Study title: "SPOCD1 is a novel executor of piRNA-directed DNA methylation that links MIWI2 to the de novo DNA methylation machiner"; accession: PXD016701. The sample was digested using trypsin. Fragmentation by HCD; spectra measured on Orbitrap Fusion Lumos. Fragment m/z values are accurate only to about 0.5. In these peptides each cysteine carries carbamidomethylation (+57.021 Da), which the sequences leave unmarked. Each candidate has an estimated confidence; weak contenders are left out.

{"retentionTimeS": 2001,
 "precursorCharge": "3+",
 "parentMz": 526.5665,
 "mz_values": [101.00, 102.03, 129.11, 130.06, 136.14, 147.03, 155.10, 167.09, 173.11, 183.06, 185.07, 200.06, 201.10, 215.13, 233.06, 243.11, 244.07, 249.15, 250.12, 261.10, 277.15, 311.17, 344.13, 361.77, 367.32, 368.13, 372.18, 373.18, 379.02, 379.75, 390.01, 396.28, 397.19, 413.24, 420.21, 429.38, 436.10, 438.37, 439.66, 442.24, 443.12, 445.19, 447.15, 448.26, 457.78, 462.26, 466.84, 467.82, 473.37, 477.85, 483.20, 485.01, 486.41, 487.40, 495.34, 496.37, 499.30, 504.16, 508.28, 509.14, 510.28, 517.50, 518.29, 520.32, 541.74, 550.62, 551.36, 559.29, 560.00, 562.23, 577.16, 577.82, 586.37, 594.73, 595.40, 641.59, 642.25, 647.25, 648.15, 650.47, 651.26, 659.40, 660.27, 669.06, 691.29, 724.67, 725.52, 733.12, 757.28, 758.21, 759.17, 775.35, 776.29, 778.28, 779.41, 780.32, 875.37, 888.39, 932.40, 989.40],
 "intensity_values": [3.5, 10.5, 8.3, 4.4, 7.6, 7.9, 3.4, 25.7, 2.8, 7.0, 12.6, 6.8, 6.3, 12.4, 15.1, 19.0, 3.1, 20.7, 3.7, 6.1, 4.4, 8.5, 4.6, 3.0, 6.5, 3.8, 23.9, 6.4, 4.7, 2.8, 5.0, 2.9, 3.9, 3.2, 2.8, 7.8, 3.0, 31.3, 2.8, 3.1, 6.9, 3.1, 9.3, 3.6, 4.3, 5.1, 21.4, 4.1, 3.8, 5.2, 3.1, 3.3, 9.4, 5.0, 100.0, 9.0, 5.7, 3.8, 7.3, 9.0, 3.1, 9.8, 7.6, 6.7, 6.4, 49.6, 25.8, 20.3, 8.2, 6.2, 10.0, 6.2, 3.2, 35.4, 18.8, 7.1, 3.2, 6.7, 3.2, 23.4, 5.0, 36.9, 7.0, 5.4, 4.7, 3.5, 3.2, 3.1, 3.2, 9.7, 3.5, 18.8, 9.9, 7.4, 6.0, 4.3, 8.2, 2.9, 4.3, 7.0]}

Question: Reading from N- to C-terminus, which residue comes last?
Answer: Lysine (K)

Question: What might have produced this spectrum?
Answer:
1) EMEAQGGPSEDRGSK 99%

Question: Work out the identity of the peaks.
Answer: 102.03 = a1 | 129.11 = y1-H2O | 147.03 = y1 | 233.06 = a2 | 243.11 = b2-H2O | 261.10 = b2 | 372.18 = b3-H2O | 373.18 = b3-H2O isotope | 438.37 = y8++ | 447.15 = y4 | 448.26 = y4 isotope | 466.84 = y9++ | 486.41 = y10-H2O++ | 495.34 = y10++ | 509.14 = b10++ | 559.29 = y11++ | 562.23 = y5 | 594.73 = y12++ | 650.47 = y13-H2O++ | 659.40 = y13++ | 691.29 = y6 | 778.28 = y7 | 875.37 = y8 | 932.40 = y9 | 989.40 = y10